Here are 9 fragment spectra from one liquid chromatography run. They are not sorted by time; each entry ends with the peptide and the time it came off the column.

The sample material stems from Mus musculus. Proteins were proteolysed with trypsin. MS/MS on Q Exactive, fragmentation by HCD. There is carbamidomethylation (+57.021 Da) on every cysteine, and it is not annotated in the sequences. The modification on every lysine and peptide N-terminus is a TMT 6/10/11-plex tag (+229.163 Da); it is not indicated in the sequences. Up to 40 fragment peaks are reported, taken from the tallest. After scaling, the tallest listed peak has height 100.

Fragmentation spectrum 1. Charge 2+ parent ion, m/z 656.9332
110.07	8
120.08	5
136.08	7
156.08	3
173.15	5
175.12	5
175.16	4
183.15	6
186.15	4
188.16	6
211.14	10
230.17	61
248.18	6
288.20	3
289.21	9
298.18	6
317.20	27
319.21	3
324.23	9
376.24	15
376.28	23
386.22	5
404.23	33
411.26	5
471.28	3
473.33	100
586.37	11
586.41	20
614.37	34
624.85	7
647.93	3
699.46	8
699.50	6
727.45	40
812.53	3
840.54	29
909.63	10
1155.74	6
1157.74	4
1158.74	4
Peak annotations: 376.28 [y1]; 473.33 [y2]; 586.41 [y3]; 699.50 [y4]; 909.63 [y6]; 317.20 [b1]; 404.23 [b2]; 614.37 [b4]; 727.45 [b5]; 840.54 [b6]; 386.22 [b2-H2O]; 289.21 [a1]; 376.24 [a2]; 586.37 [a4]; 699.46 [a5]; 647.93 [precursor-H2O²⁺]; 183.15 [PI-CO internal]; 211.14 [PI internal]; 298.18 [SPI internal]; 324.23 [PII internal]; 411.26 [SPII internal]; 230.17 [intact tag]
Possible peptides:
1. SSPIILPK 0.99
RT (min): 104.8

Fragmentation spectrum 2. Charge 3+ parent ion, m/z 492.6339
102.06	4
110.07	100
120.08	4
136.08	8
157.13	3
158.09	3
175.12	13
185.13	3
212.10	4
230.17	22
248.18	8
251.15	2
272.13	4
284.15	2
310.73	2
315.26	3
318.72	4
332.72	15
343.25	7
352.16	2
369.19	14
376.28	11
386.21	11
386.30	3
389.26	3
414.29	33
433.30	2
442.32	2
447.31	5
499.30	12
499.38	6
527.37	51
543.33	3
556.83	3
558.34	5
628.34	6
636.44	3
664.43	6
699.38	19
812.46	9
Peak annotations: 175.12 [y1]; 386.21 [y3]; 499.30 [y4]; 628.34 [y5]; 699.38 [y6]; 812.46 [y7]; 343.25 [b1]; 414.29 [b2]; 527.37 [b3]; 664.43 [b4]; 332.72 [b4²⁺]; 389.26 [b5²⁺]; 158.09 [y1-NH3]; 272.13 [y2-NH3]; 369.19 [y3-NH3]; 315.26 [a1]; 386.30 [a2]; 499.38 [a3]; 636.44 [a4]; 157.13 [AL-CO internal]; 185.13 [AL internal]; 212.10 [PN internal]; 251.15 [LH internal]; 102.06 [immonium E]; 110.07 [immonium H]; 230.17 [intact tag]
Possible peptides:
1. LALHLAEIPNR 0.99
RT (min): 109.7

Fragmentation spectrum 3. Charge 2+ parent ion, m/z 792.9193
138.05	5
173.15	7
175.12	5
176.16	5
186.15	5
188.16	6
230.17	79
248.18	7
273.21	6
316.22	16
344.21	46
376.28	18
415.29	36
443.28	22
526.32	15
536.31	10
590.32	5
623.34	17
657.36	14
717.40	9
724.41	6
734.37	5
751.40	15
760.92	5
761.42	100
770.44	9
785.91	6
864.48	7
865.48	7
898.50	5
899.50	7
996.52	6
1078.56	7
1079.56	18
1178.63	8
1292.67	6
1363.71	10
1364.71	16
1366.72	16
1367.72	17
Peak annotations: 376.28 [y1]; 536.31 [y2]; 623.34 [y3]; 751.40 [y4]; 864.48 [y5]; 344.21 [b1]; 443.28 [b2]; 590.32 [b3]; 734.37 [y4-NH3]; 1078.56 [y7-CH4SO]; 526.32 [b3-CH4SO]; 657.36 [b4-CH4SO]; 770.44 [b5-CH4SO]; 898.50 [b6-CH4SO]; 316.22 [a1]; 415.29 [a2]; 760.92 [precursor-CH4SO²⁺]; 230.17 [intact tag]; 865.48 [y5 isotope]
Possible peptides:
1. NVM[+15.9949]MIQSCK 0.95
RT (min): 77.3

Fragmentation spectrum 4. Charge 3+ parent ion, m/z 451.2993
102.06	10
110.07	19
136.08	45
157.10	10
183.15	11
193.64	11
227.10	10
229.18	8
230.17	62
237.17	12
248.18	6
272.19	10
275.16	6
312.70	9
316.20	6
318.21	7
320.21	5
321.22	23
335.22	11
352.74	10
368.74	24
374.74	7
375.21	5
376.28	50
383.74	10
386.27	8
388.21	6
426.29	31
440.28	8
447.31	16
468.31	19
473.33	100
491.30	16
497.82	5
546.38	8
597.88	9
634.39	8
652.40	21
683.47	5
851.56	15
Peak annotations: 376.28 [y1]; 473.33 [y2]; 237.17 [y2²⁺]; 683.47 [y4]; 386.27 [b1]; 193.64 [b1²⁺]; 335.22 [b4²⁺]; 383.74 [b5²⁺]; 440.28 [b6²⁺]; 468.31 [b2-NH3]; 652.40 [b4-NH3]; 374.74 [b5-H2O²⁺]; 230.17 [intact tag]
Possible peptides:
1. RVPSPLPK 0.99
RT (min): 74.8

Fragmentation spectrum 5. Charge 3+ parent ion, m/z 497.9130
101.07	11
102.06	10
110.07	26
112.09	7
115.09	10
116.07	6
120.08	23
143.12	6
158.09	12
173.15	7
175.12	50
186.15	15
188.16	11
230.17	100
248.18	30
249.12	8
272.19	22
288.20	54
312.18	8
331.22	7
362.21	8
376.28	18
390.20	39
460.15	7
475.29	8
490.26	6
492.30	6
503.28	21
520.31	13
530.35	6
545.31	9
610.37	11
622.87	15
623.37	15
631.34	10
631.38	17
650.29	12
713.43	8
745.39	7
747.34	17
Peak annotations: 175.12 [y1]; 288.20 [y2]; 490.26 [y4]; 650.29 [y5]; 747.34 [y6]; 390.20 [b1]; 503.28 [b2]; 631.34 [b3]; 745.39 [b4]; 158.09 [y1-NH3]; 362.21 [a1]; 475.29 [a2]; 460.15 [PCSD internal]; 101.07 [immonium Q]; 112.09 [immonium R-NH3]; 230.17 [intact tag]
Possible peptides:
1. CLQNPCSDIR 0.99
RT (min): 65.5

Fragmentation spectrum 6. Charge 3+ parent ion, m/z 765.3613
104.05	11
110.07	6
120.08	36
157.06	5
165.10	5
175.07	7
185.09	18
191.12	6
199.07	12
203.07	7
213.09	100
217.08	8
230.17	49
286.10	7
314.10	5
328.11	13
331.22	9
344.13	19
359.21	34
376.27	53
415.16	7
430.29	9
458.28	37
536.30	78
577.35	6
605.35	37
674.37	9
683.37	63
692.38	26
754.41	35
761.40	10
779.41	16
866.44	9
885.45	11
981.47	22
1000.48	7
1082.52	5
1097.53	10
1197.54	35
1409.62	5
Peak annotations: 376.27 [y1]; 536.30 [y2]; 683.37 [y3]; 754.41 [y4]; 885.45 [y5]; 1000.48 [y6]; 1097.53 [y7]; 359.21 [b1]; 458.28 [b2]; 605.35 [b3]; 692.38 [b4]; 779.41 [b5]; 866.44 [b6]; 981.47 [b7]; 1082.52 [b8]; 1197.54 [b9]; 1409.62 [b11]; 674.37 [b4-H2O]; 761.40 [b5-H2O]; 331.22 [a1]; 430.29 [a2]; 577.35 [a3]; 157.06 [SS-H2O internal]; 175.07 [SS internal]; 185.09 [DP-CO internal]; 199.07 [DT-H2O internal]; 203.07 [SD internal]; 213.09 [DP internal]; 217.08 [DT internal]; 328.11 [DPD internal]; 344.13 [PDM internal]; 415.16 [PDMA internal]; 104.05 [immonium M]; 120.08 [immonium F]; 230.17 [intact tag]
Possible peptides:
1. EVFSSSDTDPDMAFCK 0.99
RT (min): 115.0

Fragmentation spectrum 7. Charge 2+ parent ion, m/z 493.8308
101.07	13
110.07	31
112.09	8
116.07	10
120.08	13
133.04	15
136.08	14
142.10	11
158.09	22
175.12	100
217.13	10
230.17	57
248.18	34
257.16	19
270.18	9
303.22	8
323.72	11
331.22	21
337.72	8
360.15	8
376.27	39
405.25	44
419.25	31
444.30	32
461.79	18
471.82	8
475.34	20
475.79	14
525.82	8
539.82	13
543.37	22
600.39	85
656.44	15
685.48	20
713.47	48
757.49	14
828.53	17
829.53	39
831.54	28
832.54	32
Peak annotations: 175.12 [y1]; 656.44 [y6]; 331.22 [b1]; 444.30 [b2]; 543.37 [b3]; 600.39 [b4]; 713.47 [b5]; 158.09 [y1-NH3]; 257.16 [y2-NH3]; 303.22 [a1]; 685.48 [a5]; 270.18 [LVG internal]; 112.09 [immonium R-NH3]; 230.17 [intact tag]
Possible peptides:
1. TLVGLVR 0.99
RT (min): 95.1

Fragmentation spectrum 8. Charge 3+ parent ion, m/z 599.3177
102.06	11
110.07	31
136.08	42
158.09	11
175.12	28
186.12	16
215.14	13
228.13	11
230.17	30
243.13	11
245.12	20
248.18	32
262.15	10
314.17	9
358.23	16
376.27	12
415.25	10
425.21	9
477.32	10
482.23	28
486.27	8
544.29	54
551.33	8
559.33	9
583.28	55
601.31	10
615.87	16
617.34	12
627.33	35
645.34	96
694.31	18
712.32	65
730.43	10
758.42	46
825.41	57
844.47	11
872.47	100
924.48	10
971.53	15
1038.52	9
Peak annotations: 175.12 [y1]; 262.15 [y2]; 425.21 [y3]; 482.23 [y4]; 583.28 [y5]; 712.32 [y6]; 825.41 [y7]; 924.48 [y8]; 1038.52 [y9]; 358.23 [b1]; 415.25 [b2]; 544.29 [b3]; 645.34 [b4]; 758.42 [b5]; 872.47 [b6]; 971.53 [b7]; 158.09 [y1-NH3]; 245.12 [y2-NH3]; 694.31 [y6-H2O]; 627.33 [b4-H2O]; 617.34 [a4]; 730.43 [a5]; 844.47 [a6]; 215.14 [TL internal]; 228.13 [LN internal]; 243.13 [LE internal]; 102.06 [immonium E]; 136.08 [immonium Y]; 230.17 [intact tag]
Possible peptides:
1. QGETLNVLETGYSR 0.99
RT (min): 96.8

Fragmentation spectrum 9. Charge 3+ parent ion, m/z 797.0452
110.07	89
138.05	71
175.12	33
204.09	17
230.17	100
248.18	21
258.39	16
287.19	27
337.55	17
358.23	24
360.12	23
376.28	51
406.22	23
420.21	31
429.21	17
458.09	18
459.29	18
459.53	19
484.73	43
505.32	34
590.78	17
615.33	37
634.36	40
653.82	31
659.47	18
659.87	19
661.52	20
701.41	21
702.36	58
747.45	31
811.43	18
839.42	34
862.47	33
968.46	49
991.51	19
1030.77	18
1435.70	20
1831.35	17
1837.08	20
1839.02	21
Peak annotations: 376.28 [y1]; 505.32 [y2]; 634.36 [y3]; 747.45 [y4]; 862.47 [y5]; 991.51 [y6]; 358.23 [b1]; 615.33 [b3]; 702.36 [b4]; 839.42 [b5]; 420.21 [b5²⁺]; 968.46 [b6]; 484.73 [b6²⁺]; 590.78 [b8²⁺]; 811.43 [a5]; 360.12 [PDM[+15.9949] internal]; 110.07 [immonium H]; 230.17 [intact tag]
Possible peptides:
1. QQESHEPDM[+15.9949]AEDLEEK 0.99
RT (min): 58.4